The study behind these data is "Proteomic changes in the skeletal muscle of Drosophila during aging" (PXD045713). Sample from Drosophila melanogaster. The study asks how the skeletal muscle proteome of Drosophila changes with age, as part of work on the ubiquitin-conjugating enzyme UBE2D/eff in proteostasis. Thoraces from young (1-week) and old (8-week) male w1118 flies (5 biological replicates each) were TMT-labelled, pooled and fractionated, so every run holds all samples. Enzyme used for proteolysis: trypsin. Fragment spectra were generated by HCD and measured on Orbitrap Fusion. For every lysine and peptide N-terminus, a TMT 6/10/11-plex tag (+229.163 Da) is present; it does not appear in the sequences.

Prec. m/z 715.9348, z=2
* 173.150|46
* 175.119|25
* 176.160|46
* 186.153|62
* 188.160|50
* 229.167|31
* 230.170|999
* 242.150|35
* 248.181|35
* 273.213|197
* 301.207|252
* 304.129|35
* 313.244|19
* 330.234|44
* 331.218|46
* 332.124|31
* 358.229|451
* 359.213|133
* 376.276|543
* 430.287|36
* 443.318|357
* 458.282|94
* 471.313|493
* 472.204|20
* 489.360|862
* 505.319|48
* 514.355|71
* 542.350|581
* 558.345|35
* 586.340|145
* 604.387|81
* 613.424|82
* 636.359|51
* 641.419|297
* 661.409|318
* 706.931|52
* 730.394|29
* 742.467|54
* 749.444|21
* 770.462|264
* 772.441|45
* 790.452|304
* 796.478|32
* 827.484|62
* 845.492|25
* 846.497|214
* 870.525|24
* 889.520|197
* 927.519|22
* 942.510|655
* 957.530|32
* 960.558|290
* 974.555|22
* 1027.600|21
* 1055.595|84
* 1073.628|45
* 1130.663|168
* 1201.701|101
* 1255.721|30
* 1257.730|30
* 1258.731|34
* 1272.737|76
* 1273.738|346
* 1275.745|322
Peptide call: AGIAVEGDIK
Confidence: 99%
Mods: only the fixed ones | Molecular formula: C58[13C]8H113N13[15N]2O19 | Calculated monoisotopic mass: 1429.8546 Da | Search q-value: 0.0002 | Source protein: Phosrestin-2 (Arr1, P15372) | Precursor neutral mass: 1429.855 Da | Order not fixed by the main ion series: none
Explained peaks:
376.276 y1
489.360 y2
604.387 y3
661.409 y4
790.452 y5
889.520 y6
960.558 y7
1130.663 y9
301.207 b1
358.229 b2
471.313 b3
542.350 b4
641.419 b5
770.462 b6
827.484 b7
942.510 b8
1055.595 b9
772.441 y5-H2O
273.213 a1
330.234 a2
443.318 a3
514.355 a4
613.424 a5
742.467 a6
1027.600 a9
706.931 precursor-H2O++
242.150 GIA internal
230.170 intact tag